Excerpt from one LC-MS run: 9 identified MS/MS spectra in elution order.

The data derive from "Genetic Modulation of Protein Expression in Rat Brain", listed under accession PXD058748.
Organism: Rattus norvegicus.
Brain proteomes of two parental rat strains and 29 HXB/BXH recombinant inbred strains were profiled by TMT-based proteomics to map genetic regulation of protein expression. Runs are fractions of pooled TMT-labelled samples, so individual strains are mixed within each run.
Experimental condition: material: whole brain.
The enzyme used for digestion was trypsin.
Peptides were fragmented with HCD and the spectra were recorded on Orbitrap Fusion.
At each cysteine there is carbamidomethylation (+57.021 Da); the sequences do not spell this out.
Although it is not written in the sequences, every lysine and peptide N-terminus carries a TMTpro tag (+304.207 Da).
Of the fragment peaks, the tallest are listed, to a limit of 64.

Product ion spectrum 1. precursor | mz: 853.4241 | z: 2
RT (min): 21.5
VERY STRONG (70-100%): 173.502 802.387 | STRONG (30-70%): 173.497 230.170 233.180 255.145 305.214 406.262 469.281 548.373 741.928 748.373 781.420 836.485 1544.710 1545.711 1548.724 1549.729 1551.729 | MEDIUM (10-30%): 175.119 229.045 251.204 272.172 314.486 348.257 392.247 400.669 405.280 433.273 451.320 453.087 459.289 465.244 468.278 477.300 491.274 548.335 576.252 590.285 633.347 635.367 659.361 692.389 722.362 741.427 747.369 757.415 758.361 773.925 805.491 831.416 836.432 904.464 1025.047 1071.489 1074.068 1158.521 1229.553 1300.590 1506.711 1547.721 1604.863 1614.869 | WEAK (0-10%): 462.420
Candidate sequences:
  TAASGPDSMGGPTPR: 99%
Explained peaks: 175.119 y1; 272.172 y2; 802.387 y8; 1071.489 y11; 1158.521 y12; 1229.553 y13; 1300.590 y14; 406.262 b1; 477.300 b2; 548.335 b3; 635.367 b4; 692.389 b5; 904.464 b7; 255.145 y2-17; 459.289 b2-18; 305.214 tag ion

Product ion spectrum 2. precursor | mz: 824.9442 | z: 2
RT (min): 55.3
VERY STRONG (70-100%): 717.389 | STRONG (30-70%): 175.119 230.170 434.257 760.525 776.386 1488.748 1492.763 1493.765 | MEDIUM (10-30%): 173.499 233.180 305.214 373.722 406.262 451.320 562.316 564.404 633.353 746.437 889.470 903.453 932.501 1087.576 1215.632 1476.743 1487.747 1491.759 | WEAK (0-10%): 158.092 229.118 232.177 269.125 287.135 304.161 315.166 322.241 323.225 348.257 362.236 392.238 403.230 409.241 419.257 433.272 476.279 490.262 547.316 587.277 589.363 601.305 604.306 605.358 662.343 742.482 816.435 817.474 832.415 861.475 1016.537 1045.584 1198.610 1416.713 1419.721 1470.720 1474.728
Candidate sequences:
  EQALADLNSVER: 99%
Explained peaks: 175.119 y1; 304.161 y2; 403.230 y3; 490.262 y4; 604.306 y5; 717.389 y6; 832.415 y7; 903.453 y8; 1016.537 y9; 1087.576 y10; 1215.632 y11; 434.257 b1; 562.316 b2; 633.353 b3; 746.437 b4; 817.474 b5; 932.501 b6; 1045.584 b7; 158.092 y1-17; 287.135 y2-17; 587.277 y5-17; 1198.610 y11-17; 406.262 a1; 605.358 a3; 816.435 precursor-17(2+); 229.118 DL internal; 315.166 LNS internal; 305.214 tag ion
Probably mixed in: GGQDNIPVLK [z=2] - 419.257 b2; 451.320 y1; 547.316 b3; 564.404 y2; 662.343 b4; 760.525 y4; 776.386 b5; 889.470 b6

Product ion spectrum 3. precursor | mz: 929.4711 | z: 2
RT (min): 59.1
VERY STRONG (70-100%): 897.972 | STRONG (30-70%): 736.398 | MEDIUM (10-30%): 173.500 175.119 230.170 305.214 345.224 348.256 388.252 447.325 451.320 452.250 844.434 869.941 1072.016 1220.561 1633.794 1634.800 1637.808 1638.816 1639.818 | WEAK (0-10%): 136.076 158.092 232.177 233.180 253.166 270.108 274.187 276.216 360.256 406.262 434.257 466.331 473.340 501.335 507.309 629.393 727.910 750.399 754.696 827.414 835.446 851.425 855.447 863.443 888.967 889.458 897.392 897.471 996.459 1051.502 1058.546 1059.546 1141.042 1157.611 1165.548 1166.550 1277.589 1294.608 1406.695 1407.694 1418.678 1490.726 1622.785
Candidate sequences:
  M[+15.9949]IQNAEDVYEAVR: 99%
Explained peaks: 175.119 y1; 274.187 y2; 345.224 y3; 736.398 y6; 851.425 y7; 1051.502 y9; 1165.548 y10; 1406.695 y12; 452.250 b1; 158.092 y1-17; 501.335 b2-64; 629.393 b3-64; 1058.546 b7-64; 1157.611 b8-64; 897.471 precursor-64(2+); 136.076 imm(Y); 305.214 tag ion; 1059.546 b7-64 iso1; 1166.550 y10 iso1

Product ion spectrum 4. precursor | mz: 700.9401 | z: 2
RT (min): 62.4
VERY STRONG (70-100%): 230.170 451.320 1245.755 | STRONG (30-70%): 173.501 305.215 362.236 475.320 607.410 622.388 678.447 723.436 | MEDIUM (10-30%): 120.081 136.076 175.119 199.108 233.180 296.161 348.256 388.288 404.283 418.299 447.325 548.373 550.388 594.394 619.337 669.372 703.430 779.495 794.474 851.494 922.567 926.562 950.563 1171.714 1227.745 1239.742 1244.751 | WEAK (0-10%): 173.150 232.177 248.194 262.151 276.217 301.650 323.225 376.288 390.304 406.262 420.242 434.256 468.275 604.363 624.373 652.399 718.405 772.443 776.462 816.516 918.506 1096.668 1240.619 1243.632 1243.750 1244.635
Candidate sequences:
  GLFTAGVK: 99%
Explained peaks: 451.320 y1; 550.388 y2; 607.410 y3; 678.447 y4; 779.495 y5; 926.562 y6; 362.236 b1; 475.320 b2; 622.388 b3; 723.436 b4; 794.474 b5; 851.494 b6; 950.563 b7; 776.462 b5-18; 447.325 a2; 594.394 a3; 922.567 a7; 120.081 imm(F); 305.215 tag ion

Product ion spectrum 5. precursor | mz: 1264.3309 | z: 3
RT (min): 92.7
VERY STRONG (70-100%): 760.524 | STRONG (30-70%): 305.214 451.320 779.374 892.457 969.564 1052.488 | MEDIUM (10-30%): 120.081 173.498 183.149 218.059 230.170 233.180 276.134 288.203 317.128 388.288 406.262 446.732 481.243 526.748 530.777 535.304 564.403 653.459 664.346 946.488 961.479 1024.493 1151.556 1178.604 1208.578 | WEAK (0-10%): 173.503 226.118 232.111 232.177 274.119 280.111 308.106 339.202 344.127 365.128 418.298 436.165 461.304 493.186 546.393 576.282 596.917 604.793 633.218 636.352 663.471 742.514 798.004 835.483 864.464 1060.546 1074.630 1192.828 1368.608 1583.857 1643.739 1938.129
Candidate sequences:
  TEEDLCVGCFQPIPMDSSDLKPVLK: 99%
Explained peaks: 451.320 y1; 564.403 y2; 663.471 y3; 760.524 y4; 1192.828 y5; 596.917 y5(2+); 653.459 y6(2+); 798.004 y9(2+); 1938.129 y12; 969.564 y12(2+); 1074.630 y14(2+); 406.262 b1; 535.304 b2; 664.346 b3; 779.374 b4; 892.457 b5; 1052.488 b6; 1151.556 b7; 1208.578 b8; 1368.608 b9; 1643.739 b11; 546.393 y2-18; 742.514 y4-18; 636.352 a3; 864.464 a5; 1024.493 a6; 218.059 GC internal; 226.118 QP internal; 276.134 FQ internal; 280.111 CF-28 internal; 308.106 CF internal; 317.128 CVG internal; 339.202 QPI internal; 344.127 PMD internal; 365.128 GCF internal; 436.165 CFQ internal; 493.186 GCFQ internal; 633.218 PMDSSD internal; 120.081 imm(F); 305.214 tag ion

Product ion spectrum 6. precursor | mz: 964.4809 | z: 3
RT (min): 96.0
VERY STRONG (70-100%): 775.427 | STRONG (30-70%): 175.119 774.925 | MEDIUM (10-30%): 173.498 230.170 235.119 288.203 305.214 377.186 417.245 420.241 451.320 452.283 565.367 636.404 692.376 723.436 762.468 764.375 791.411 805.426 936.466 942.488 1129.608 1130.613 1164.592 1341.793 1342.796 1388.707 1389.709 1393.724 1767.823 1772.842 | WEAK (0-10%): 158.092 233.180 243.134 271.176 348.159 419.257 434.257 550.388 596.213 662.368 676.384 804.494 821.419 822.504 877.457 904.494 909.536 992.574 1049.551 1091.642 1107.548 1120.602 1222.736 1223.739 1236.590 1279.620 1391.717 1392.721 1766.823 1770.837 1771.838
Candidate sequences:
  ELEEMIENLEPHMDDPDVK: 90%
Explained peaks: 451.320 y1; 550.388 y2; 762.468 y4; 434.257 b1; 676.384 b3; 805.426 b4; 936.466 b5; 1049.551 b6; 305.214 tag ion

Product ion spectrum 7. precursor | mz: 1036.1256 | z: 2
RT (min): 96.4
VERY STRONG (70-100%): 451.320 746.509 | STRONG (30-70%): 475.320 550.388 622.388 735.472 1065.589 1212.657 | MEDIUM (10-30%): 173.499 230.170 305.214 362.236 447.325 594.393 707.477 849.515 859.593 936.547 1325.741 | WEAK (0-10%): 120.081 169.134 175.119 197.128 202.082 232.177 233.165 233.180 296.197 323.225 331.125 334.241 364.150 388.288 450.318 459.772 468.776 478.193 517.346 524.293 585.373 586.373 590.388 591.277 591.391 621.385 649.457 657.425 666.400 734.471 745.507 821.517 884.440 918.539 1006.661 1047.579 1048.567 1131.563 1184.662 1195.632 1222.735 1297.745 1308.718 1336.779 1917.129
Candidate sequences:
  GLFINSEFLPVVK: 99%
Explained peaks: 451.320 y1; 550.388 y2; 649.457 y3; 746.509 y4; 859.593 y5; 1006.661 y6; 1222.735 y8; 1336.779 y9; 362.236 b1; 475.320 b2; 622.388 b3; 735.472 b4; 849.515 b5; 936.547 b6; 1065.589 b7; 1212.657 b8; 1325.741 b9; 918.539 b6-18; 1047.579 b7-18; 1048.567 b7-17; 1195.632 b8-17; 1308.718 b9-17; 334.241 a1; 447.325 a2; 594.393 a3; 707.477 a4; 821.517 a5; 1184.662 a8; 1297.745 a9; 169.134 PV-28 internal; 197.128 PV internal; 202.082 NS internal; 296.197 PVV internal; 331.125 NSE internal; 364.150 SEF internal; 478.193 NSEF internal; 120.081 imm(F); 305.214 tag ion

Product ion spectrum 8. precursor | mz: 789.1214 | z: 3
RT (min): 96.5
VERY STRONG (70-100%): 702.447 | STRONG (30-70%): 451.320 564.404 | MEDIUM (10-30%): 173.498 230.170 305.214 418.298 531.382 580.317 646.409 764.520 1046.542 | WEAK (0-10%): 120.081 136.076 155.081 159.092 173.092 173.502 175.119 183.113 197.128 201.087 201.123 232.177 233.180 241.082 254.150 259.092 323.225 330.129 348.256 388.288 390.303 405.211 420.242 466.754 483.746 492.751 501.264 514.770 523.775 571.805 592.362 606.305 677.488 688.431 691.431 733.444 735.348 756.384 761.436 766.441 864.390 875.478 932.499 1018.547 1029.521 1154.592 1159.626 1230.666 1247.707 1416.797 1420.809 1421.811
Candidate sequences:
  LLDDNGNIAEELSILK: 99%
Explained peaks: 451.320 y1; 564.404 y2; 677.488 y3; 764.520 y4; 418.298 b1; 531.382 b2; 646.409 b3; 761.436 b4; 875.478 b5; 932.499 b6; 1046.542 b7; 1159.626 b8; 1230.666 b9; 1029.521 b7-17; 390.303 a1; 733.444 a4; 1018.547 a7; 330.129 AEE internal; 305.214 tag ion

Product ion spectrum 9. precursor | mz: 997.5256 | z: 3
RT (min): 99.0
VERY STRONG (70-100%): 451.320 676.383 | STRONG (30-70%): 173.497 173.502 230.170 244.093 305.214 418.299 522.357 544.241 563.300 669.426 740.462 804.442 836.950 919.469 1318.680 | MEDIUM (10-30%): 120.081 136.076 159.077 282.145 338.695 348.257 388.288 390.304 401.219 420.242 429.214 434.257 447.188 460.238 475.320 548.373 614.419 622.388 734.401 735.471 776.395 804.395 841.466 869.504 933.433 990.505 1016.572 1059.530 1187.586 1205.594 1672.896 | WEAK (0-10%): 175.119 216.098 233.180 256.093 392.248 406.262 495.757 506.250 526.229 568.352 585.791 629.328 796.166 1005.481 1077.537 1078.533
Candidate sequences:
  EEIQDASQLPPSFDLFEAFAK: 99%
Explained peaks: 451.320 y1; 522.357 y2; 669.426 y3; 740.462 y4; 869.504 y5; 1016.572 y6; 1672.896 y12; 836.950 y12(2+); 434.257 b1; 563.300 b2; 676.383 b3; 804.442 b4; 919.469 b5; 990.505 b6; 1077.537 b7; 1205.594 b8; 1318.680 b9; 1059.530 b7-18; 1187.586 b8-18; 406.262 a1; 159.077 AS internal; 216.098 SQ internal; 244.093 QD internal; 282.145 PPS internal; 429.214 PPSF internal; 447.188 PSFD internal; 544.241 PPSFD internal; 120.081 imm(F); 305.214 tag ion; 1078.533 b7 iso1